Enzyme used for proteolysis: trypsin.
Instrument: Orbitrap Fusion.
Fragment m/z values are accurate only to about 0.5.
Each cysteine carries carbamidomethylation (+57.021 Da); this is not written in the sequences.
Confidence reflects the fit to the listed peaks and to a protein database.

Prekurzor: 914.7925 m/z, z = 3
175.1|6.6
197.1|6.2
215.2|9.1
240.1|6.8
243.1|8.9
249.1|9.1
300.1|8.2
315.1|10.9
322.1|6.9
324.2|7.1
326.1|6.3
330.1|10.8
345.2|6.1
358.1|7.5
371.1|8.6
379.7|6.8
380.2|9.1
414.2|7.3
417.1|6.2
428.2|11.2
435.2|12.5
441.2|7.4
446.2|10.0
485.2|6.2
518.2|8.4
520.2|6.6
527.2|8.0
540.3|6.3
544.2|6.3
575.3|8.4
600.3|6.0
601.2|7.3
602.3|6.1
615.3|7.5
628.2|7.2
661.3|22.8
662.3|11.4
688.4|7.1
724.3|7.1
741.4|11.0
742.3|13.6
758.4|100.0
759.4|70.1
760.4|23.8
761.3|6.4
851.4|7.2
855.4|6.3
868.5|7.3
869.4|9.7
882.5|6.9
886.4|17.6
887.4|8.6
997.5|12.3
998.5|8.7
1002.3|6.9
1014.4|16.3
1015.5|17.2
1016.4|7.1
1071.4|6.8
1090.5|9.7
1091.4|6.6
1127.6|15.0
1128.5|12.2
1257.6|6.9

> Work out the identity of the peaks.
175.1  y_1 +R
322.1  y_2 +F
435.2  y_3 +L
661.3  y_5 +PE
758.4  y_6 +P
379.7  y_6++
886.4  y_7 +Q
1014.4  y_8 +Q
1127.6  y_9 +I
243.1  b_2 +EI
1002.3  b_8
1090.5  b_19++
417.1  y_3-H2O
741.4  y_6-NH3
868.5  y_7-H2O
869.4  y_7-NH3
997.5  y_8-NH3
326.1  b_3-H2O
441.2  b_4-H2O
742.3  b_6-H2O
855.4  b_7-H2O
1071.4  b_9-H2O
215.2  a_2
662.3  y_5 iso1
887.4  y_7 iso1
998.5  y_8-NH3 iso1
1128.5  y_9 iso1

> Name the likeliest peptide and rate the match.
* EITDWDLESIVNAEIQQPPELFR: confident

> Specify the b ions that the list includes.
b2, b8 and b19.

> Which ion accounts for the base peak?
The annotation at m/z 758.4 is y_6, which stands for the last 6 residues (PPELFR), charge 1+.

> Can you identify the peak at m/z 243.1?
The peak at m/z 243.1 is b_2: the first 2 residues (EI), charge 1+.

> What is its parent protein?
2-isopropylmalate synthase (leuA, Q112U2), residues 386 to 408.